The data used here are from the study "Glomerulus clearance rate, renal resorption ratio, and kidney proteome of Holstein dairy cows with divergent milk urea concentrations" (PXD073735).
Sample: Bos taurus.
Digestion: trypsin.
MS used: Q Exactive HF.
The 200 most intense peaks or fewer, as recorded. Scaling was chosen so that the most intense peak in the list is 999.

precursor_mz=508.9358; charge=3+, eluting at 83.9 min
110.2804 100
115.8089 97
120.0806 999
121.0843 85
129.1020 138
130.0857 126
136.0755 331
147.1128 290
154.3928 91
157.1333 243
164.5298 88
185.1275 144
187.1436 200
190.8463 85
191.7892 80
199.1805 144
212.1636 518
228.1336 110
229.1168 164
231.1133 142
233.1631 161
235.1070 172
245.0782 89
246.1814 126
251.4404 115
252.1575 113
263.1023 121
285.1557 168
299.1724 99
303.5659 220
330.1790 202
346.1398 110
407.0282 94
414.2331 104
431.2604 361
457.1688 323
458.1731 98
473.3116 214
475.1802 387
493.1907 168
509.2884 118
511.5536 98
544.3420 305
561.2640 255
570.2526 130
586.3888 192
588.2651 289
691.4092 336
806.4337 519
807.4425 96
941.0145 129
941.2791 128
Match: EDFTLLDFINAVK
Confidence: high, 99%
Lower-ranked matches: n/a
Modified residues: none
Chemical formula: C71H109N15O22
Mass error: -1.0 ppm
Taxon: Bos taurus
Precursor neutral mass: 1523.786 Da
Fragment matches:
120.0806,Imm-F
121.0843,Imm-F isotope
129.1020,y1-H2O
130.0857,y1-NH3
147.1128,y1
228.1336,int IN
229.1168,int LD
235.1070,int DF-CO
245.0782,b2
246.1814,y2
263.1023,int DF
285.1557,int NAV
299.1724,int INA
414.2331,y4-NH3
431.2604,y4
475.1802,b4-H2O
493.1907,b4
544.3420,y5
588.2651,b5-H2O
691.4092,y6
806.4337,y7
807.4425,y7 isotope